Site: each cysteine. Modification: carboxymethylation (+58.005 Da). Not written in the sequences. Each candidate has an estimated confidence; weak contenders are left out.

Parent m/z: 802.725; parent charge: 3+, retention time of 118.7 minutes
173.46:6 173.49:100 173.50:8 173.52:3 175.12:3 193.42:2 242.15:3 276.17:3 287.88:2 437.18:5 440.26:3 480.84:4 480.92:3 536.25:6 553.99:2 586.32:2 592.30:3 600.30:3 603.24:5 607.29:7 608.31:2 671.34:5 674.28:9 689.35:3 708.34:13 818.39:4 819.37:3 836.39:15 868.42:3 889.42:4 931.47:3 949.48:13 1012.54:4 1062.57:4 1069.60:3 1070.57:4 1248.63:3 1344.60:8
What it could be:
  ISGNLDAPEGGFDAILQTAVCTR (confidence 99%)
Modifications: only the fixed ones
Calculated mass: 2405.1533 Da
Matched intensity: 40%
Bonds covered: 12 of 22
Observed mass: 2405.153 Da
Order not shown by the fragments: I1-D6, P8-F12, D13-A14
Explained peaks: 175.12 y1; 276.17 y2; 437.18 y3; 536.25 y4; 600.30 b6; 603.24 int. PEGGFD; 607.29 y5; 671.34 b7; 689.35 y12-H2O²⁺; 708.34 y6; 818.39 y7-H2O; 819.37 y7-NH3; 836.39 y7; 868.42 y16²⁺; 931.47 y8-H2O; 949.48 y8; 1062.57 y9; 1248.63 y11; 1344.60 b14

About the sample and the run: Species: Sus scrofa. Sample conditions: material: vocal fold; treatment: decellularized. The peptides result from digestion with trypsin. Analysis was carried out on Orbitrap Fusion.